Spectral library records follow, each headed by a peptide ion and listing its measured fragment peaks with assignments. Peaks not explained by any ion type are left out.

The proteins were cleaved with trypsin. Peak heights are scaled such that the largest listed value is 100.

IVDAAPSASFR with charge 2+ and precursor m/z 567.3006
120.081	7	F immonium
175.118	17	y1
185.165	62	a2
187.072	7	int. DA
213.160	19	b2
215.102	5	int. VD
258.109	20	int. DAA
286.139	15	int. VDA
328.186	17	b3
332.669	5	y6^2
357.175	10	int. VDAA
399.225	7	b4
480.255	4	y4
647.314	8	y6-NH3
664.340	100	y6
735.385	19	y7
806.417	23	y8
921.441	83	y9
1020.508	8	y10
How sure: 0.99